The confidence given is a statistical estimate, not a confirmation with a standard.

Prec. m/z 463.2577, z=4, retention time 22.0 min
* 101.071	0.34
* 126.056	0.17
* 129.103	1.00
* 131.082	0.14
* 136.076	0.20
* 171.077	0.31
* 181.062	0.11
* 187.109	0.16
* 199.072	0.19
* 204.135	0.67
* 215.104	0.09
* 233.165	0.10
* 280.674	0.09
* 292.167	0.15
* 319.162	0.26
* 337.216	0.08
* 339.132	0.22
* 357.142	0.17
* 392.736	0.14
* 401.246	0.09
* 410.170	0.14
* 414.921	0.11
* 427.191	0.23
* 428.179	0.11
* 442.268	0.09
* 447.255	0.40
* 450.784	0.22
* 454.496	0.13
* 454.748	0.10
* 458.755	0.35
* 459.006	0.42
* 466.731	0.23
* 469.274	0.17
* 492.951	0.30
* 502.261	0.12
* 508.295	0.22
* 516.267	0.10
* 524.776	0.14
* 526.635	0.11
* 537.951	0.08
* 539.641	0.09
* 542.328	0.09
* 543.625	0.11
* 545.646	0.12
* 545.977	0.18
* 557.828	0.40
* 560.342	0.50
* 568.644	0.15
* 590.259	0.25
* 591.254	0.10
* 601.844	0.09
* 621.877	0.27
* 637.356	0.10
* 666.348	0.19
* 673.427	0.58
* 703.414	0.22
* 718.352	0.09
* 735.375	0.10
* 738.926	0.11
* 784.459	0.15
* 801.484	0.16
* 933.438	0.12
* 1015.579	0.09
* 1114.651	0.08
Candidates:
- QSGTAYKVDVQLLKDGK - very strong, 99%
Modifications: none
Elemental formula: C81H136N22O27
Error: +3.9 ppm
Matched intensity: 80%
Bond coverage: 15 of 16
Source protein: S-layer protein (slp, Q6M088)
Location: 303-319
Organism: Methanococcus maripaludis
Peaks accounted for: 129.10 = y1-H2O, 204.14 = y2, 673.43 = y6, 560.34 = y5, 459.01 = prec-NH3⁴⁺, 557.83 = y10²⁺, 447.26 = y4, 458.76 = prec-H2O⁴⁺, 101.07 = a1, 492.95 = y13³⁺, 621.88 = y11²⁺, 319.16 = y3, 590.26 = b6-H2O, 427.19 = b5-H2O, 466.73 = b9-H2O²⁺, 508.30 = y9²⁺, 450.78 = y8²⁺, 703.41 = y12²⁺, 136.08 = immonium Y, 199.07 = b2-NH3, 545.98 = y15³⁺ isotope, 357.14 = b4-NH3, 469.27 = y12³⁺, 187.11 = y2-NH3, 801.48 = y7, 292.17 = int. YK, 568.64 = b16³⁺, 784.46 = y7-NH3, 392.74 = y7-NH3²⁺, 933.44 = b9-NH3, 545.65 = y15³⁺, 526.64 = y14³⁺, 428.18 = b5-NH3, 414.92 = y11³⁺, 738.93 = y13²⁺, 516.27 = b10-H2O²⁺, 280.67 = y5²⁺, 442.27 = y8-NH3²⁺, 542.33 = y5-H2O, 401.25 = y7²⁺, 718.35 = b7-H2O, 215.10 = int. VD, 1015.58 = y9, 1114.65 = y10, 337.22 = y6²⁺

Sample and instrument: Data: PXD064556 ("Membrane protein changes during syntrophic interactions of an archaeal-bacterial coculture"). Organisms in this study: Nitratidesulfovibrio vulgaris str. Hildenborough and Methanococcus maripaludis S2. Recorded for this sample: treatment: monoculture; material: whole cells; medium: CCMA medium, anaerobic, 37 °C; time: stationary phase. Digestion protease: trypsin. Which instrument and fragmentation? Orbitrap Exploris 480 and HCD.